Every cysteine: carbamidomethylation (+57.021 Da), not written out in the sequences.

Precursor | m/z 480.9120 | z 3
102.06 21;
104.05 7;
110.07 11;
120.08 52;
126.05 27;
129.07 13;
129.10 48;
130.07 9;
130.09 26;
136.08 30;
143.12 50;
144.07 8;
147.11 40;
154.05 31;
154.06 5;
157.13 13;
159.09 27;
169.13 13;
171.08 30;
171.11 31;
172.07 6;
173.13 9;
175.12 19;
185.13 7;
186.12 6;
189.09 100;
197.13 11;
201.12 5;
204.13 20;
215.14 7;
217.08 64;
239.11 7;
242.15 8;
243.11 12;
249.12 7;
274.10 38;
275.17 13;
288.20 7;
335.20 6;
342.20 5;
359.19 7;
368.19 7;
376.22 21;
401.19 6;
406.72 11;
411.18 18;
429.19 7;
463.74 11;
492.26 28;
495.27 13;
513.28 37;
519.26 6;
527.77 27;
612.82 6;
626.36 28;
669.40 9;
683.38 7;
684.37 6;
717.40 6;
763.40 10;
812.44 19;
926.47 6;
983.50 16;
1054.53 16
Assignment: SEGLAGNWIHTAGK
Match confidence: almost certain
Could also be: n/a
Molecular formula: C63H97N19O20; Theoretical neutral mass: 1439.7157 Da; Precursor error: -1.1 ppm; Matched intensity: 70%; Cleavages seen: 12 of 13; Measured neutral mass: 1439.714 Da; Order not fixed by the main ion series: S1-E2
Labelled peaks: 102.06 immonium E; 110.07 immonium H; 129.07 internal-AG; 129.10 y1-H2O; 130.09 y1-NH3; 143.12 internal-GL-CO; 147.11 y1; 157.13 internal-LA-CO; 159.09 immonium W; 171.11 internal-GL; 172.07 internal-GN; 185.13 internal-LA; 186.12 y2-H2O; 189.09 a2; 204.13 y2; 217.08 b2; 239.11 internal-HT; 242.15 internal-GLA; 243.11 internal-AGN; 274.10 b3; 275.17 y3; 359.19 y4-NH3; 376.22 y4; 406.72 y7 2+; 429.19 internal-AGNW; 463.74 y8 2+; 492.26 y9 2+; 495.27 y5-H2O; 513.28 y5; 519.26 y10-NH3 2+; 527.77 y10 2+; 612.82 y12 2+; 626.36 y6; 812.44 y7; 926.47 y8; 983.50 y9; 1054.53 y10

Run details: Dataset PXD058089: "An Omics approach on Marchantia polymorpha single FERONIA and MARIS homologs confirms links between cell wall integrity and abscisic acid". Source organism: Marchantia polymorpha. The sample: run type: fraction series; material: thallus with rhizoids; pooled conditions: Tak-1, Tak-2, Mpfer-1, Mpmri-1; extract: strong cation exchange fractionation; fraction: SCX fraction 8. Protease used: trypsin. Instrument: Q Exactive Plus; fragmentation: HCD.